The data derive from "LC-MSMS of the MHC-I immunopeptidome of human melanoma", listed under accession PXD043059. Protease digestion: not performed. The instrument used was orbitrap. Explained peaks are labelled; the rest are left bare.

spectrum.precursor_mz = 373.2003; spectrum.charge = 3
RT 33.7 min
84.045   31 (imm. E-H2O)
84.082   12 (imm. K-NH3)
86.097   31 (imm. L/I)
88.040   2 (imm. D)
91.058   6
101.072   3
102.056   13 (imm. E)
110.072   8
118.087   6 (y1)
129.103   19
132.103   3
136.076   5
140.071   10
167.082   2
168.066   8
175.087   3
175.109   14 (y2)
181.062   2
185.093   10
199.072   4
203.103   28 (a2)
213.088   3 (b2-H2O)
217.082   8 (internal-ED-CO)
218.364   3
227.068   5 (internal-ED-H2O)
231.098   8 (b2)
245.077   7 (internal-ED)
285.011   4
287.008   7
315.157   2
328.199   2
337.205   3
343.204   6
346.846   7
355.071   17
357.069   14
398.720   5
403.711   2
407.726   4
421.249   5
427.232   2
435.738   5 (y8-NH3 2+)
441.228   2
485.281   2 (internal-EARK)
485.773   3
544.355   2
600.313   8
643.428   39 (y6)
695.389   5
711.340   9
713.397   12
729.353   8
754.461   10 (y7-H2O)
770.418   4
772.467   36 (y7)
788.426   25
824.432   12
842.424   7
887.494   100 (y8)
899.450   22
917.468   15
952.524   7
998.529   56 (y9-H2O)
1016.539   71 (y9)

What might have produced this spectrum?
TEDEARKIGV
Confidence: almost certain

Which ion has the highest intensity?
The ion y8 gives the peak at m/z 887.494; it corresponds to the last 8 residues (DEARKIGV), charge 1+.

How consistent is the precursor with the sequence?
Since the calculated m/z is 373.1998, the error works out to +1.4 ppm.